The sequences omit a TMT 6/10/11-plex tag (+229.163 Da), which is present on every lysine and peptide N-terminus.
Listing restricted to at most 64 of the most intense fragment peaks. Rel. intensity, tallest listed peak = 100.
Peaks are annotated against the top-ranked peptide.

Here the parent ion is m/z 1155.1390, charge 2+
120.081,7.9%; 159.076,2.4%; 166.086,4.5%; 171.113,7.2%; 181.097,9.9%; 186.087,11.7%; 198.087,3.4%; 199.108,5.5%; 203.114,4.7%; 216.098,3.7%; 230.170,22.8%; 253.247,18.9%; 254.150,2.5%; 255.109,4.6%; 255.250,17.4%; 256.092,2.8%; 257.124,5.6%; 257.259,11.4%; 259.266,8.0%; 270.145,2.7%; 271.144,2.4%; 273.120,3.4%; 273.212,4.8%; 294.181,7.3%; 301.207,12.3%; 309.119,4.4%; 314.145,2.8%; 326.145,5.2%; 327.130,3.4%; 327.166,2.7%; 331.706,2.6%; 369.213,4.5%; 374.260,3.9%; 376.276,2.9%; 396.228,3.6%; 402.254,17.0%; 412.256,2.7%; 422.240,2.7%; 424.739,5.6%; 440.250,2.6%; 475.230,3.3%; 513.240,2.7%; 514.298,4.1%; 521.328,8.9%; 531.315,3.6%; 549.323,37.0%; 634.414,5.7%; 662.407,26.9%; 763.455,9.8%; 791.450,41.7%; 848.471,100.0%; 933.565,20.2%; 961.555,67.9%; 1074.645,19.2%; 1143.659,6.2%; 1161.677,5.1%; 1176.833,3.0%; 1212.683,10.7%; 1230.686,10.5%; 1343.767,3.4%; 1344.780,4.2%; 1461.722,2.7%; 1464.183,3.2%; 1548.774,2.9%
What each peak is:
m/z 166.09: y1
m/z 301.21: b1
m/z 402.25: b2
m/z 549.32: b3
m/z 662.41: b4
m/z 791.45: b5
m/z 848.47: b6
m/z 961.56: b7
m/z 1074.65: b8
m/z 1161.68: b9
m/z 531.32: b3-H2O
m/z 1143.66: b9-H2O
m/z 1230.69: b10-H2O
m/z 1343.77: b11-H2O
m/z 273.21: a1
m/z 374.26: a2
m/z 521.33: a3
m/z 634.41: a4
m/z 763.46: a5
m/z 933.57: a7
m/z 159.08: internal SA
m/z 171.11: internal GI
m/z 181.10: internal PT-H2O
m/z 186.09: internal GQ
m/z 198.09: internal QS-H2O
m/z 199.11: internal PT
m/z 216.10: internal QS
m/z 255.11: internal GQS-H2O
m/z 257.12: internal AGQ
m/z 273.12: internal GQS
m/z 314.15: internal GAGQ
m/z 369.21: internal PTLG
m/z 440.25: internal PTLGA
m/z 120.08: imm(F)
m/z 230.17: tag ion
m/z 1344.78: b11-H2O iso1
Potential peptides:
  ATFLEGIISSLPTLGAGQSAF 99%
Elemental formula: C103[13C]4H170N23[15N]O32
Calculated monoisotopic mass: 2308.2518 Da
Error: +5.1 ppm
Explained intensity: 78%
Backbone bonds with an ion: 10 of 20
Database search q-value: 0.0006
Neutral mass: 2308.263 Da

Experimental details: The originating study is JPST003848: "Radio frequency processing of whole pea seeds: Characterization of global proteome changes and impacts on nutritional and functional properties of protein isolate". The biological source of the sample is Lathyrus oleraceus subsp. oleraceus. The sample: material: seed protein isolate. Enzymatic digestion was performed using trypsin. What were the spectra measured on? Q Exactive.